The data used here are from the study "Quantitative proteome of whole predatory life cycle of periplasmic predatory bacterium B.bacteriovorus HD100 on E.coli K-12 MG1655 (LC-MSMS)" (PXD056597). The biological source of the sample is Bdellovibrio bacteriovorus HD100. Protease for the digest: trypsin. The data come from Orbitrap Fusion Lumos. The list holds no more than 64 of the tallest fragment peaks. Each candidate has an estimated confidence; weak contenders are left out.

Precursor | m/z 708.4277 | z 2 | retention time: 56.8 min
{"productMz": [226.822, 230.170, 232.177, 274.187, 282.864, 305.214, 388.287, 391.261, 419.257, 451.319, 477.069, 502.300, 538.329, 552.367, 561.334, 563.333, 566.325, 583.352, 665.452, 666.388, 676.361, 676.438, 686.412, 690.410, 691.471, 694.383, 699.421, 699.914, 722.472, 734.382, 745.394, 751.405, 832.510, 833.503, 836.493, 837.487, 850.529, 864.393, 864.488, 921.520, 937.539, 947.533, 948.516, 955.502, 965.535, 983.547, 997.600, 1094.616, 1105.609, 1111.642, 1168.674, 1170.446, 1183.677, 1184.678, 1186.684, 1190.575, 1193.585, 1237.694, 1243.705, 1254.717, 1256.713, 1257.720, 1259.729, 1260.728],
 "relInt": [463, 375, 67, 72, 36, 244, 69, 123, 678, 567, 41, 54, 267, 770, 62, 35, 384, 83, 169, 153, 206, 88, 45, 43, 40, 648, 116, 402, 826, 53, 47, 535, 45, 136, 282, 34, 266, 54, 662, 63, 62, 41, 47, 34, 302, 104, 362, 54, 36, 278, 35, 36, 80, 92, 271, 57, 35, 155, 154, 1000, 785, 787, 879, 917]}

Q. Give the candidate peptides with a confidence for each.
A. [TMTpro]-NFQGITK[TMTpro]
Probability correct: 0.99

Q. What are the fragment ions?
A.
451.319 → y1
552.367 → y2
665.452 → y3
722.472 → y4
850.529 → y5
997.600 → y6
419.257 → b1
566.325 → b2
694.383 → b3
751.405 → b4
864.488 → b5
965.535 → b6
833.503 → y5-NH3
734.382 → b4-NH3
947.533 → b6-H2O
948.516 → b6-NH3
391.261 → a1
538.329 → a2
666.388 → a3
836.493 → a5
937.539 → a6
699.421 → precursor-H2O++
699.914 → precursor-NH3++
305.214 → tag ion

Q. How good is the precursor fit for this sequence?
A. m/z (calc) = 708.4287; error = -1.5 ppm.

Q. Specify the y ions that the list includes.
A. y1, y2, y3, y4, y5 and y6.

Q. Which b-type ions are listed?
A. b1, b2, b3, b4, b5 and b6.

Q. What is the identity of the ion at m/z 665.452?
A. The ion y3 gives the peak at m/z 665.452; it corresponds to the last 3 residues (ITK), charge 1+.